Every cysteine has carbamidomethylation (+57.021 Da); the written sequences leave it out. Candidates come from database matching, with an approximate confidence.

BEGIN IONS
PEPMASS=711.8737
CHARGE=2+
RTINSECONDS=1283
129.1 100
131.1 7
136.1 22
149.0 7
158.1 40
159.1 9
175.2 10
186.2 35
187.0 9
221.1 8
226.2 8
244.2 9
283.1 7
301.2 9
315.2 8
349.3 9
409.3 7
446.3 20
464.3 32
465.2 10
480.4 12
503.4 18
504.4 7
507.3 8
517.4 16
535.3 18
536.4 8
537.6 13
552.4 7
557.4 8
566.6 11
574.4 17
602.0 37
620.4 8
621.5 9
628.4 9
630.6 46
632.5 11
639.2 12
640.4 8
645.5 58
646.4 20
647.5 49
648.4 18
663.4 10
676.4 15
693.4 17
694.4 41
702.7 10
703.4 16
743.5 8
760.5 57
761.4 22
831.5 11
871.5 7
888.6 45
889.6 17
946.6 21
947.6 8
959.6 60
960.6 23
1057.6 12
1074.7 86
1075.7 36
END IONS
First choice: YGKDAQDAASLRK - 0.99
Modified residues: none; Theoretical neutral mass: 1421.7263 Da; Precursor mass error: +4.6 ppm; Share of listed intensity explained: 64%; Bonds covered: 9 of 12; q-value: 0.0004; From protein: Uncharacterized protein (Tb07.26A24.630, Q57X78); Protein positions: 254-266; Precursor neutral mass: 1421.733 Da; Stretches of unproven order: S10-K13
Peak annotations: 129.1 = y1-H2O | 221.1 = b2 | 349.3 = b3 | 446.3 = b4-H2O | 464.3 = b4 | 465.2 = b4 13C | 480.4 = y9²⁺ | 503.4 = y4 | 504.4 = y4 13C | 507.3 = a5 | 517.4 = b5-H2O | 535.3 = b5 | 536.4 = b5 13C | 557.4 = y5-NH3 | 574.4 = y5 | 602.0 = y11²⁺ | 628.4 = y6-NH3 | 630.6 = y12²⁺ | 645.5 = y6 | 646.4 = y6 13C | 663.4 = b6 | 743.5 = y7-NH3 | 760.5 = y7 | 761.4 = y7 13C | 871.5 = y8-NH3 | 888.6 = y8 | 889.6 = y8 13C | 959.6 = y9 | 960.6 = y9 13C | 1057.6 = y10-NH3 | 1074.7 = y10 | 1075.7 = y10 13C

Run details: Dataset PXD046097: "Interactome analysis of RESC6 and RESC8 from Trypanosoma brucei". Organism of origin: Trypanosoma brucei. The sample: strain: procyclic form 29-13; material: mitochondrial extract; extract: streptavidin pulldown of biotinylated proteins; genotype: RESC8-TurboID, RESC14 RNAi. Proteolytic enzyme: trypsin. Spectra were acquired by HCD fragmentation; the instrument was Orbitrap Fusion Lumos. Expect fragment mass errors of up to 0.5 m/z.